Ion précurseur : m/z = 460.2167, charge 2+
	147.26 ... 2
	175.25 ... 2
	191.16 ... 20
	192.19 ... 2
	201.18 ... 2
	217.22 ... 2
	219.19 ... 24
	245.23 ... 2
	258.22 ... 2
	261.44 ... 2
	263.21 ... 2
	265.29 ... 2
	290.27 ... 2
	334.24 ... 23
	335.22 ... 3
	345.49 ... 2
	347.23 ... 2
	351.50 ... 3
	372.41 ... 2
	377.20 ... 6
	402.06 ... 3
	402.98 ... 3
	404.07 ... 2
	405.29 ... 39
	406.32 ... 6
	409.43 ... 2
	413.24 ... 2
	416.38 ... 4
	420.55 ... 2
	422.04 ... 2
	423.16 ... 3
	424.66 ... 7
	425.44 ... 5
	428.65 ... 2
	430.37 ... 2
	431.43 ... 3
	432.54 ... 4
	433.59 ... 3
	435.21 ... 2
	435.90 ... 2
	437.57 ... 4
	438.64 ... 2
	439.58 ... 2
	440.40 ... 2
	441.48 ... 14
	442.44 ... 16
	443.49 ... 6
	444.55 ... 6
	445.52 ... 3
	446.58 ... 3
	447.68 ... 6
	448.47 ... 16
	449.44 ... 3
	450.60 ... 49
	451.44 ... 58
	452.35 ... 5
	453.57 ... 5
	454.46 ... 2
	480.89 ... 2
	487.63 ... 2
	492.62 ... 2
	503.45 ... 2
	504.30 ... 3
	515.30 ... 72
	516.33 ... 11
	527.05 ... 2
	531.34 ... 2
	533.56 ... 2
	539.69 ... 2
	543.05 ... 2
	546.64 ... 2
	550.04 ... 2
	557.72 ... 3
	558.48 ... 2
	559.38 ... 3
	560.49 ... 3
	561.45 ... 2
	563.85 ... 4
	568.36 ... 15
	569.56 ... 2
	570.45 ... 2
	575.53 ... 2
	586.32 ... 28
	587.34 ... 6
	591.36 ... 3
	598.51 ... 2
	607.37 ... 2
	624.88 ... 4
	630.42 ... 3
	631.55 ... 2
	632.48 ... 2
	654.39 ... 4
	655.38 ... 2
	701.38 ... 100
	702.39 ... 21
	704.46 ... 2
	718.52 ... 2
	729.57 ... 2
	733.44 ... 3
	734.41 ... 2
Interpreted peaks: 175.25 (y1), 515.30 (y4), 586.32 (y5), 701.38 (y6), 219.19 (b2), 334.24 (b3), 405.29 (b4), 630.42 (b6), 568.36 (y5-H2O), 191.16 (a2), 451.44 (precursor-H2O++), 406.32 (b4 isotope), 516.33 (y4 isotope), 587.34 (y5 isotope), 702.39 (y6 isotope)
Proposed peptide: AFDAPQDR
Certainty: near certain
Also possible: n/a
Mods: none; Elemental formula: C39H58N12O14; Intensity explained: 58%; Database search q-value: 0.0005; Protein match: Uncharacterized protein (CGI_10004799, K1PQA1); Species: Magallana gigas

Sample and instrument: Sampled organism(s): Magallana gigas. Recorded for this sample: material: gill mitochondria; extract: phosphoprotein-enriched mitochondrial proteins. Protease: trypsin. Fragment tolerance: 0.5 m/z.